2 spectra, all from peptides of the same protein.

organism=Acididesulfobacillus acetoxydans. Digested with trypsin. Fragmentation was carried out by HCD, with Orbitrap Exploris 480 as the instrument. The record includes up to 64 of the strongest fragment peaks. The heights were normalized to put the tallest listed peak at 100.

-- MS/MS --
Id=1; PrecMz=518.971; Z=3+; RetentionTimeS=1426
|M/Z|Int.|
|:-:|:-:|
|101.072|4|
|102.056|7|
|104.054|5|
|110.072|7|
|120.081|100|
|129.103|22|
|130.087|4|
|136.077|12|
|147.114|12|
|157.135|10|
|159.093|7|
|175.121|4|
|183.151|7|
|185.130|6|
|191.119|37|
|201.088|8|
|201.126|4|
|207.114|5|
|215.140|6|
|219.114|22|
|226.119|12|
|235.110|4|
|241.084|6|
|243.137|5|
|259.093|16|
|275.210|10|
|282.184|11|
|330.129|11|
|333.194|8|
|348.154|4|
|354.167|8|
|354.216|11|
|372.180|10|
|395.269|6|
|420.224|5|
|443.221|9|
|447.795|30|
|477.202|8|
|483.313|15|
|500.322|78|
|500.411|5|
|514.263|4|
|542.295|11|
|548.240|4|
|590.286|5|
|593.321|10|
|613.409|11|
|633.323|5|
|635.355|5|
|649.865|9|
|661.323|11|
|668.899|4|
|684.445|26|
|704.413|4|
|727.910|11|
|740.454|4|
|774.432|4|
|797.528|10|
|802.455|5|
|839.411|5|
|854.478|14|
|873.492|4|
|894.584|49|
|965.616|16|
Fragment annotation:
ion	m/z
imm(Q)	101.07
imm(E)	102.06
imm(F)	120.08
y1-H2O+	129.10
y1-NH3+	130.09
y1+	147.11
int IA-CO	157.14
int IA	185.13
a2+	191.12
int AE	201.09
int EI-CO	215.14
b2+	219.11
int PQ	226.12
int EE-H2O	241.08
int EI	243.14
int EE	259.09
y2+	275.21
int IAP	282.18
int AEE	330.13
b3+	348.15
int EEI-H2O	354.17
int PQK	354.22
int EEI	372.18
int IAPL	395.27
y8++	447.80
b4+	477.20
y9++	483.31
y4+	500.32
b5+	590.29
y5+	613.41
a6+	633.32
b6+	661.32
y12++	668.90
y6+	684.45
y13++	704.41
y7+	797.53
y8+	894.58
y9+	965.62
Potential peptides:
- FAEEIAPLAIPQKK	0.99

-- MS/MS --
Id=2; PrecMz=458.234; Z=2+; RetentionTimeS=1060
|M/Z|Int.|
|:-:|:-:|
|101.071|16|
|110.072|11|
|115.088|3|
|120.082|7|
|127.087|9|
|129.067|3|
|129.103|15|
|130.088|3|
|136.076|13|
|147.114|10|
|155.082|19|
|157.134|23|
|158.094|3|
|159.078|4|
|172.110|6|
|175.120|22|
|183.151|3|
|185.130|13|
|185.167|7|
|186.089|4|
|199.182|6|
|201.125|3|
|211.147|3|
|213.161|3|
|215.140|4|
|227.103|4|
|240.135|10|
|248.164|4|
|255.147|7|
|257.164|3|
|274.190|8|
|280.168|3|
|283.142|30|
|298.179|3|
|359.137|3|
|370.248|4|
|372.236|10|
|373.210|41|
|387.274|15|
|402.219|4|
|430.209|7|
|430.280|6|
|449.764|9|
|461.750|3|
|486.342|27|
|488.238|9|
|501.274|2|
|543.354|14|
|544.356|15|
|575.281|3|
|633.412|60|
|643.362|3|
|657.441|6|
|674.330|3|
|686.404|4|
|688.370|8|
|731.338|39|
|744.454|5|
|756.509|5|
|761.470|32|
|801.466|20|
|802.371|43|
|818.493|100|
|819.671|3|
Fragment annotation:
ion	m/z
y1-H2O+	129.10
y1-NH3+	130.09
y1+	147.11
a2+	157.13
b2+	185.13
int GWD	359.14
y3+	373.21
y4+	488.24
y6+	731.34
y7+	802.37
Potential peptides:
- IAGWDPEK	0.99

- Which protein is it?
  Acetyl-CoA acetyltransferase (DEACI_1115, A0A8S0WEZ2).

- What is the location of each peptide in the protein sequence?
  FAEEIAPLAIPQKK (195-208), IAGWDPEK (330-337).

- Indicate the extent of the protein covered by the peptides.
  Together they cover 22 out of 395 residues (6%).